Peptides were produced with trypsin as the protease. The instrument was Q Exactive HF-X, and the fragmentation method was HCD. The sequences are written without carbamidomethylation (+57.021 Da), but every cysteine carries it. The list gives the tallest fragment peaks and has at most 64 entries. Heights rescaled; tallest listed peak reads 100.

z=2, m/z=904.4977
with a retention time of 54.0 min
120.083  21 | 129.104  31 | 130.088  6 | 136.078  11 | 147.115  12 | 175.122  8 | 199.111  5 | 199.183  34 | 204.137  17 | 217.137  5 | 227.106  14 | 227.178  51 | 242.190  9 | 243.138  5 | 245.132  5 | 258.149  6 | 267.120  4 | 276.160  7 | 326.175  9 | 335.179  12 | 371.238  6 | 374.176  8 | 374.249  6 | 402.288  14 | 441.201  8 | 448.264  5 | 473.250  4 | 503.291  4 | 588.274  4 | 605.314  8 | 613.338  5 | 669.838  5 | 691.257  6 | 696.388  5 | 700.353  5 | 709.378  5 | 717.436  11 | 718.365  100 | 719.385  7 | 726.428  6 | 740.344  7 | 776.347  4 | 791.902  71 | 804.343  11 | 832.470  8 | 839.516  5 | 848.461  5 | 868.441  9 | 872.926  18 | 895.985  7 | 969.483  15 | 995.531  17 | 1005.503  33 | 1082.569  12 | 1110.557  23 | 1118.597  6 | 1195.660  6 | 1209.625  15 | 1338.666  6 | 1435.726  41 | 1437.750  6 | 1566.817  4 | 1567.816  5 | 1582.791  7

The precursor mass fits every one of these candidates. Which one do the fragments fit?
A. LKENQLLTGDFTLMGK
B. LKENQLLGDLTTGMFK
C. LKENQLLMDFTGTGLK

The answer is A. Matching the b and y ions to the spectrum gives 14 for A, 9 for B and 9 for C.

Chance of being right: 99%
Fragment assignments: 147.12 y1+ | 204.14 y2+ | 335.18 y3+ | 448.26 y4+ | 696.39 y6+ | 868.44 y8+ | 969.48 y9+ | 1082.57 y10+ | 1195.66 y11+ | 1437.75 y13+ | 719.39 y13++ | 1566.82 y14+ | 242.19 b2+ | 371.24 b3+ | 613.34 b5+ | 726.43 b6+ | 839.52 b7+ | 129.10 y1-H2O+ | 130.09 y1-NH3+ | 895.99 p-NH3++ | 120.08 Imm-F | 1567.82 y14+ M+1